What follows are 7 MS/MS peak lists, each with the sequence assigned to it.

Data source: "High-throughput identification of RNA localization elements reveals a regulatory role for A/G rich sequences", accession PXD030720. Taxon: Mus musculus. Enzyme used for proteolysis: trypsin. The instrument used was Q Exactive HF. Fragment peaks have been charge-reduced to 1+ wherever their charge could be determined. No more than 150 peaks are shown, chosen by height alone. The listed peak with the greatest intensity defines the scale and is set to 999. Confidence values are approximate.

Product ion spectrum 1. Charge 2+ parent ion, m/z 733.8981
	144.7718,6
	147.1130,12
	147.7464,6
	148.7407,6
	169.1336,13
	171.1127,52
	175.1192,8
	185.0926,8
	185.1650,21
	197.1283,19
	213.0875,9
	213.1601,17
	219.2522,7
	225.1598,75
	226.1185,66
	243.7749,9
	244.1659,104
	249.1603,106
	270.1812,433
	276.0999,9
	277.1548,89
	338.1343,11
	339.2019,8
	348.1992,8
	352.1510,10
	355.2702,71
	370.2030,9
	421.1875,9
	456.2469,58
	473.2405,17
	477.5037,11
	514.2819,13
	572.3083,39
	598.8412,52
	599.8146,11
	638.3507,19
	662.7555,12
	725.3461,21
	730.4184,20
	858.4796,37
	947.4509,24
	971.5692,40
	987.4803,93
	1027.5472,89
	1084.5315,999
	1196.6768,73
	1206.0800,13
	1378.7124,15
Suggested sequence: LGVIPSDFSYAGLK, 0.90
Calculated mass: 1465.7817 Da
Share of listed intensity explained: 58%
What each peak is: 147.1130 y(1), 171.1127 b(2), 185.0926 internal PS, 185.1650 internal VI-CO, 213.1601 internal VI, 270.1812 b(3), 638.3507 y(6), 987.4803 y(9), 1084.5315 y(10)

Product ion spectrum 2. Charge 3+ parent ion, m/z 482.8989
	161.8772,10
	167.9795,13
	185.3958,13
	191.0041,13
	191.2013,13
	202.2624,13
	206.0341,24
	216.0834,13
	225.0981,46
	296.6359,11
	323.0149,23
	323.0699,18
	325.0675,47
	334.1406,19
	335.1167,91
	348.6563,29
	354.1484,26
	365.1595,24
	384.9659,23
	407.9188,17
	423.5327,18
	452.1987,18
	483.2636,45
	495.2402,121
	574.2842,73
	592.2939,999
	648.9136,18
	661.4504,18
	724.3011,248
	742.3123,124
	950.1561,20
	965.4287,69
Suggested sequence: SHSATNGSIPSSSSK, 0.90
Calculated mass: 1445.6746 Da
Share of listed intensity explained: 72%
What each peak is: 225.0981 b(2), 365.1595 b(4)-H2O, 495.2402 y(5), 574.2842 y(6)-H2O, 592.2939 y(6), 724.3011 b(8)-H2O, 742.3123 b(8)

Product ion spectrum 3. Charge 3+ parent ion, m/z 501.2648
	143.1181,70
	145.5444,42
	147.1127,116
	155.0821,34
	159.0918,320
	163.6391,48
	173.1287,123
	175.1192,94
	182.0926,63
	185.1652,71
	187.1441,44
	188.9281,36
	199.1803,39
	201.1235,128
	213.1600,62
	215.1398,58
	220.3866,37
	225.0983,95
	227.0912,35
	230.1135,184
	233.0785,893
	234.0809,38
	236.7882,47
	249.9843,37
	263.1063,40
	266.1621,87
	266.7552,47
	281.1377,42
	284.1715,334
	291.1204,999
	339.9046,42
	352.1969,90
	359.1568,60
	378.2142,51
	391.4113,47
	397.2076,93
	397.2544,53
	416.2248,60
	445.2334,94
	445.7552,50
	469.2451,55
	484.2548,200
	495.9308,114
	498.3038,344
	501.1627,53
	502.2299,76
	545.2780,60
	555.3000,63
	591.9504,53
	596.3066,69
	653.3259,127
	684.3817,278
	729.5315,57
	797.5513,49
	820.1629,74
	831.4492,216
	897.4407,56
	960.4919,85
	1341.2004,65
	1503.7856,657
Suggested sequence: QALTQEFWTLHK, 0.99
Calculated mass: 1500.7725 Da
Share of listed intensity explained: 30%
What each peak is: 147.1127 y(1), 159.0918 imm W, 182.0926 b(2)-H2O, 266.1621 y(2)-H2O, 284.1715 y(2), 352.1969 internal TLH, 359.1568 internal TQE, 397.2076 b(4)-NH3, 397.2544 y(3), 416.2248 y(6)²⁺, 498.3038 y(4), 653.3259 b(6)-H2O, 684.3817 y(5), 831.4492 y(6), 960.4919 y(7)

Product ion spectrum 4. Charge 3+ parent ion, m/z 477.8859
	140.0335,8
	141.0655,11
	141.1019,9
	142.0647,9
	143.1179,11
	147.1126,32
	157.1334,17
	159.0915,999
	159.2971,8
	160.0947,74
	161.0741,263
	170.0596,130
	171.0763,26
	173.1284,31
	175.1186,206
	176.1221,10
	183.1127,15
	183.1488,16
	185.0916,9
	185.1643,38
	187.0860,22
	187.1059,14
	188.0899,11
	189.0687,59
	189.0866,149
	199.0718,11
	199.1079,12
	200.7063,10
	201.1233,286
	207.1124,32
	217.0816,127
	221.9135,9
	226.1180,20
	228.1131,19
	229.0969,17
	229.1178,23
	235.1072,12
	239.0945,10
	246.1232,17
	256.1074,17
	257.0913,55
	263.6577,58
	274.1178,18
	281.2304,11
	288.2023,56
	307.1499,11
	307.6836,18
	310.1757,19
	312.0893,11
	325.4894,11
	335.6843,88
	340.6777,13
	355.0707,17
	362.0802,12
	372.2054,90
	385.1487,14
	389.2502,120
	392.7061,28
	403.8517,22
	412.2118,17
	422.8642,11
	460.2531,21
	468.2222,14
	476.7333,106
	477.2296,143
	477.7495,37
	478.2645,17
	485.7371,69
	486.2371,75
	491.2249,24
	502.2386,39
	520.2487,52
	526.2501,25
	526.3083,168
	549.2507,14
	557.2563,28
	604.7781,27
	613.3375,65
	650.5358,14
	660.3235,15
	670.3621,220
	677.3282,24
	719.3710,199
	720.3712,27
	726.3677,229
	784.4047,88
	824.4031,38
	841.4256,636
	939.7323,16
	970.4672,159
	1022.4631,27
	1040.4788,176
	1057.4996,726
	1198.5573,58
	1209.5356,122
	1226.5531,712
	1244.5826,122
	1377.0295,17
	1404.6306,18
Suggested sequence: GMWSEGNGSHTIR, 0.99
Calculated mass: 1430.6361 Da
Share of listed intensity explained: 68%
What each peak is: 159.0915 imm W, 160.0947 imm W 13C, 161.0741 a(2), 175.1186 y(1), 176.1221 y(1) 13C, 189.0687 b(2), 189.0866 internal SE-CO, 199.0718 internal SE-H2O, 217.0816 internal SE, 246.1232 internal WS-CO, 256.1074 internal WS-H2O, 263.6577 y(4)²⁺, 274.1178 internal WS, 288.2023 y(2), 335.6843 y(6)²⁺, 389.2502 y(3), 392.7061 y(7)²⁺, 412.2118 y(8)-H2O²⁺, 485.7371 y(9)²⁺, 486.2371 y(9)²⁺ 13C, 520.2487 y(10)-H2O²⁺, 526.3083 y(4), 613.3375 y(5), 670.3621 y(6), 784.4047 y(7), 824.4031 y(8)-NH3, 841.4256 y(8), 970.4672 y(9), 1040.4788 y(10)-NH3, 1057.4996 y(10), 1226.5531 y(11)-NH3

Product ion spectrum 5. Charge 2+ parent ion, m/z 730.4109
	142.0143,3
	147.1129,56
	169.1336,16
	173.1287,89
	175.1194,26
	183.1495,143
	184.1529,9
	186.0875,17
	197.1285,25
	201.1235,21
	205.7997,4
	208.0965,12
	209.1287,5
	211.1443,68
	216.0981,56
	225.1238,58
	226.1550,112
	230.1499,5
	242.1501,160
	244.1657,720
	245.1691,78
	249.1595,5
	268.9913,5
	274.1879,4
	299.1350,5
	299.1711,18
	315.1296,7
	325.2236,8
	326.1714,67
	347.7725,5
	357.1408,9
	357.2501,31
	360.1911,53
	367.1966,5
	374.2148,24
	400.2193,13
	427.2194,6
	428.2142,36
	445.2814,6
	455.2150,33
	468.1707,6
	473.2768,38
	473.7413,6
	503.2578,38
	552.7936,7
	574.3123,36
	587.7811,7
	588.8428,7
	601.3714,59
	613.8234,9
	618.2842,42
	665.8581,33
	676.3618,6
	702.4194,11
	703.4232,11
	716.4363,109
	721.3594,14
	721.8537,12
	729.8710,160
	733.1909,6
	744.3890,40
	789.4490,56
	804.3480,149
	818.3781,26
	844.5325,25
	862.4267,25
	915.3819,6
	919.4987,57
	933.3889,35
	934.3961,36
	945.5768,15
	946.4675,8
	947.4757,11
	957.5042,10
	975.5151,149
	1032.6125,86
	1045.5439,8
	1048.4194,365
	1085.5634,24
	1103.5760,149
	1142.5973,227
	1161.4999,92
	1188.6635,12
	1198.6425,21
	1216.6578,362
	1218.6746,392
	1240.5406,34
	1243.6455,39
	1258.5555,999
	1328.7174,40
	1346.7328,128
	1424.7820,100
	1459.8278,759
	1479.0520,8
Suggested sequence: LQGESTKPVYIPK, 0.99
Calculated mass: 1458.8082 Da
Share of listed intensity explained: 39%
What each peak is: 147.1129 y(1), 225.1238 b(2)-NH3, 226.1550 y(2)-H2O, 242.1501 b(2), 244.1657 y(2), 245.1691 y(2) 13C, 299.1711 b(3), 315.1296 internal QGE, 325.2236 internal KPV, 357.2501 y(3), 360.1911 internal PVY, 400.2193 a(4), 428.2142 b(4), 473.2768 internal PVYI, 716.4363 y(6), 744.3890 b(7), 844.5325 y(7), 945.5768 y(8), 1032.6125 y(9), 1085.5634 b(10)-H2O, 1103.5760 b(10), 1188.6635 a(11), 1198.6425 b(11)-H2O, 1216.6578 b(11), 1218.6746 y(11), 1328.7174 y(12)-H2O, 1346.7328 y(12)

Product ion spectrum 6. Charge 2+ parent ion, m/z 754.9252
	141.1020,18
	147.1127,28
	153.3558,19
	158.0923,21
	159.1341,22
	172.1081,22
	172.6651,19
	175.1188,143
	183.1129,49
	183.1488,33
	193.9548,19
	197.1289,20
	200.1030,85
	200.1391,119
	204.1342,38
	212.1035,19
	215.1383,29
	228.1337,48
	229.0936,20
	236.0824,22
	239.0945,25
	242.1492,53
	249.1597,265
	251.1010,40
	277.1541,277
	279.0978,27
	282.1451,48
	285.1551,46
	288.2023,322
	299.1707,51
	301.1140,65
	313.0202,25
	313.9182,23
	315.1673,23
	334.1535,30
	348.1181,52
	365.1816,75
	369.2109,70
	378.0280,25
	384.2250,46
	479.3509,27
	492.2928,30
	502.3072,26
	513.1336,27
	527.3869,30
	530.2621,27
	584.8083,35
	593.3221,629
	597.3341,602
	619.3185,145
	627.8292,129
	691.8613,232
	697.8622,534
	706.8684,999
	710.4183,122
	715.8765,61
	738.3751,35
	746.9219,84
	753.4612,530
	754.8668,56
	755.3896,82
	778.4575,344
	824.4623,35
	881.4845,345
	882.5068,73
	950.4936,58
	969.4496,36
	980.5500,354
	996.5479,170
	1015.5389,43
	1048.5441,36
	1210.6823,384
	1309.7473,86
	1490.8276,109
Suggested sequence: QAVTLNEPTGPLLR, 0.90
Calculated mass: 1507.8358 Da
Share of listed intensity explained: 24%
What each peak is: 158.0923 y(1)-NH3, 172.1081 a(2), 175.1188 y(1), 200.1030 b(2), 282.1451 b(3)-NH3, 288.2023 y(2), 299.1707 b(3), 369.2109 internal TGPL, 597.3341 y(11)-NH3²⁺, 738.3751 b(7)-H2O, 882.5068 y(8), 996.5479 y(9), 1210.6823 y(11), 1309.7473 y(12)

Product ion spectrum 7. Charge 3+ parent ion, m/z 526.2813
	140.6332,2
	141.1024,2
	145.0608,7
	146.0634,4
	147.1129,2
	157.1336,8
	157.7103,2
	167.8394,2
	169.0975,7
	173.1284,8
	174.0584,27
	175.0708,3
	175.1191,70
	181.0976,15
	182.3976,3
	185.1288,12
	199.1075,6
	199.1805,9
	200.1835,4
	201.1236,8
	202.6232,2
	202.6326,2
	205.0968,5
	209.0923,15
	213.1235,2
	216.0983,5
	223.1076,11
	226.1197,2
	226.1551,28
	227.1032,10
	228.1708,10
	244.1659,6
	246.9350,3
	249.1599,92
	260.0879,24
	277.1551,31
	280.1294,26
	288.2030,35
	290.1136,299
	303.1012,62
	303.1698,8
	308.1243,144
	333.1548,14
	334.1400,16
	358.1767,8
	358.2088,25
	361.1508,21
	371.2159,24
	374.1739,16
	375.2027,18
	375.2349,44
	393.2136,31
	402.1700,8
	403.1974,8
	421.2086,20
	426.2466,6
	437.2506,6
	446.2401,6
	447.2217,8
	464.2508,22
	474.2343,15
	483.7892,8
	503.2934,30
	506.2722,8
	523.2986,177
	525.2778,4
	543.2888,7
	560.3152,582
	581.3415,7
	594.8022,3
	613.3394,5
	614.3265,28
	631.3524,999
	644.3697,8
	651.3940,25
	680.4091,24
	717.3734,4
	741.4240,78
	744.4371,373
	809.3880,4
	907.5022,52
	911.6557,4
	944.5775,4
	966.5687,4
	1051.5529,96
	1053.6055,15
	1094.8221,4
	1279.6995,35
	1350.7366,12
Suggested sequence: EPAPESPKPAGVEIR, 0.90
Calculated mass: 1575.8257 Da
Share of listed intensity explained: 34%
What each peak is: 175.1191 y(1), 199.1075 a(2), 209.0923 b(2)-H2O, 226.1197 internal PAG, 227.1032 b(2), 280.1294 b(3)-H2O, 288.2030 y(2), 371.2159 y(7)²⁺, 483.7892 y(9)²⁺, 631.3524 y(12)-H2O²⁺, 644.3697 y(6), 741.4240 y(7), 966.5687 y(9), 1053.6055 y(10), 1279.6995 y(12), 1350.7366 y(13)